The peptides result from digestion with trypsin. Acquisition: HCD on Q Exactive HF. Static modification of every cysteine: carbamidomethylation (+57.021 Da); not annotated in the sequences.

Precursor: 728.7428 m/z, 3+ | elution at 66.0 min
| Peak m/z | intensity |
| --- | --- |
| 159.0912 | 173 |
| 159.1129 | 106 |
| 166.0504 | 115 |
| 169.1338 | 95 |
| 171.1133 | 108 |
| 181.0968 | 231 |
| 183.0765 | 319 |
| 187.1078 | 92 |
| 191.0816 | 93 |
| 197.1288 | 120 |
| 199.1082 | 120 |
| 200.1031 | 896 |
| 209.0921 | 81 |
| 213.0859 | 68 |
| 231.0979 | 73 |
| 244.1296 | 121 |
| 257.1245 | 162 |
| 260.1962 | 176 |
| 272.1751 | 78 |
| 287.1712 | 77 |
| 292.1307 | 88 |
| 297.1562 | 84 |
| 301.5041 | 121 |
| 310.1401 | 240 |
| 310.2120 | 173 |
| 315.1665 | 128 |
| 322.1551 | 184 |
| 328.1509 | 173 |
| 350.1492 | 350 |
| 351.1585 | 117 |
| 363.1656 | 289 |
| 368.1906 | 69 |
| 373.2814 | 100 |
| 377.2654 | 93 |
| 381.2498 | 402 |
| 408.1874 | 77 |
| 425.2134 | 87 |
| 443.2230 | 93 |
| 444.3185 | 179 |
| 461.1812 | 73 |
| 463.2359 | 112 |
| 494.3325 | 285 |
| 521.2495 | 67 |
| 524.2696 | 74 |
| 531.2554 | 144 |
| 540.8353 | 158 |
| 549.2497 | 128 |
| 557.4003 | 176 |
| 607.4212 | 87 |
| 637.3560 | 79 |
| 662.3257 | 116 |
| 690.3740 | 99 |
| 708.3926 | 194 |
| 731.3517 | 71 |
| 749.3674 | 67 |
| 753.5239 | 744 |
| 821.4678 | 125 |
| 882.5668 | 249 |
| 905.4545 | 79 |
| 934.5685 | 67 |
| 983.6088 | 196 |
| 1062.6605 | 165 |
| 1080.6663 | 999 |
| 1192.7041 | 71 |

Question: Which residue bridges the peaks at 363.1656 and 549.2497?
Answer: Taking the difference yields 186.0841, in agreement with tryptophan (W), residue mass 186.0793.

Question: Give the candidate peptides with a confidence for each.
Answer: AQYWLSVGAQPTEPVLAILK (very strong)

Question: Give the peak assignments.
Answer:
y2 260.1962
y3 373.2814
y4 444.3185
y5 557.4003
y7 753.5239
y7(2+) 377.2654
y8 882.5668
y9 983.6088
y10 1080.6663
y10(2+) 540.8353
b2 200.1031
b3 363.1656
b4 549.2497
b5 662.3257
b6 749.3674
b8 905.4545
y10-H2O 1062.6605
b2-NH3 183.0765
b6-H2O 731.3517
a4 521.2495
int(SV-CO) 159.1129
int(PV-CO) 169.1338
int(PT-CO) 171.1133
int(PT-H2O) 181.0968
int(SV) 187.1078
int(PV) 197.1288
int(PT) 199.1082
int(TE-H2O) 213.0859
int(TE) 231.0979
int(SVG) 244.1296
int(GAQ) 257.1245
int(QY) 292.1307
int(AQP) 297.1562
int(PTE-H2O) 310.1401
int(PVL) 310.2120
int(SVGA) 315.1665
int(YW-CO) 322.1551
int(PTE) 328.1509
int(YW) 350.1492
int(PVLA) 381.2498
int(YWL) 463.2359
int(PVLAI) 494.3325
int(PTEPV) 524.2696
int(PVLAIL) 607.4212
int(PTEPVL) 637.3560
imm W 159.0912

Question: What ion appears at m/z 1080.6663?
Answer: Identity of m/z 1080.6663: y10 - the last 10 residues (PTEPVLAILK), charge 1+.